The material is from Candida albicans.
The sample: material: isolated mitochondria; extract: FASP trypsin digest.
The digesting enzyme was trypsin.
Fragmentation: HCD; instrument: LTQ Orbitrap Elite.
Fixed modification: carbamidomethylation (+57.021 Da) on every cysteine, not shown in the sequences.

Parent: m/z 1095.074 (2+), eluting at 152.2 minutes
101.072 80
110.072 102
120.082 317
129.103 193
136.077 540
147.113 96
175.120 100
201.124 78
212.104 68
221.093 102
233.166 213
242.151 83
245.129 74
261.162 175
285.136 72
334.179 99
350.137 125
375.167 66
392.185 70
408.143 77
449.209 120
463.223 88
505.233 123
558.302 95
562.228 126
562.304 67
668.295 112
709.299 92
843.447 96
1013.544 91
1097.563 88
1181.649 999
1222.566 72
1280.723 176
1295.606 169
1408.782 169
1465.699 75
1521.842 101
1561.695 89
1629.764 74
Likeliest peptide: FIEDYLQVPIQWVGTGPAR [99%]
PTMs: none | Explained intensity: 60% | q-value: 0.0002 | From protein: Adenylosuccinate synthetase (ADE12, P0CH96) | Protein positions: 402-420 | Organism: Candida albicans | Neutral mass: 2188.133 Da
Peaks accounted for:
| m/z | ion |
|---|---|
| 1181.649 | y11 |
| 136.077 | immonium Y |
| 120.082 | immonium F |
| 233.166 | a2 |
| 1280.723 | y12 |
| 261.162 | b2 |
| 1408.782 | y13 |
| 505.233 | b4 |
| 668.295 | b5 |
| 175.120 | y1 |
| 843.447 | y8 |
| 558.302 | y6 |
| 242.151 | internal LQ |
| 101.072 | immonium Q |
| 408.143 | internal EDY |
| 392.185 | internal DYL |